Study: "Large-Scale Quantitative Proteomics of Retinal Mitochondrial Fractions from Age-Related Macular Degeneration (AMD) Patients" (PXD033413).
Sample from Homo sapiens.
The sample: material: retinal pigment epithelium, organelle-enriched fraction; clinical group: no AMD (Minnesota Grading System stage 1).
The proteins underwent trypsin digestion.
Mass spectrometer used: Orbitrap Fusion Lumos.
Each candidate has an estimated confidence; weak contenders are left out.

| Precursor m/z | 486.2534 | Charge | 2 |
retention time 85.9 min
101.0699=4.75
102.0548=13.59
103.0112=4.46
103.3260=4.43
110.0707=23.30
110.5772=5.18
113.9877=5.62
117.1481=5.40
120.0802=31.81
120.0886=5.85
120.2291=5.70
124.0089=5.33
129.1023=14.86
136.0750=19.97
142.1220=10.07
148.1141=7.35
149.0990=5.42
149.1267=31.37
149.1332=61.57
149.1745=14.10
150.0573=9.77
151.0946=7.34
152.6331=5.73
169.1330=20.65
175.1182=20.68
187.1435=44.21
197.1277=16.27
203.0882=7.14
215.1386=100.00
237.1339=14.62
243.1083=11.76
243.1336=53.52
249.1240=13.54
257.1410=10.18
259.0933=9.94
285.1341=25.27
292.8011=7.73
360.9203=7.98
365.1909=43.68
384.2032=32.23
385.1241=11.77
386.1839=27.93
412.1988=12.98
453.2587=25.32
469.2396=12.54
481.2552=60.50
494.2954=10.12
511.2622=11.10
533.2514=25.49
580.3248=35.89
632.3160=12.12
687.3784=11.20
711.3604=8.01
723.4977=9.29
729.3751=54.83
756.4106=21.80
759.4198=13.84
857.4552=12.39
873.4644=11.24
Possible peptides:
1. IEPVFHVM, 99%
Mods: none
Calculated mass: 970.4946 Da
Precursor error: -2.4 ppm
Share of listed intensity explained: 48%
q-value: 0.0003
Cleavage: one end was not made by the enzyme
Peak annotations:
102.0548	imm E
110.0707	imm H
120.0802	imm F
150.0573	y1
215.1386	a2
243.1336	b2
249.1240	y2
365.1909	y6²⁺
384.2032	int(VFH)
386.1839	y3
481.2552	int(PVFH)
533.2514	y4
580.3248	int(PVFHV)
632.3160	y5
729.3751	y6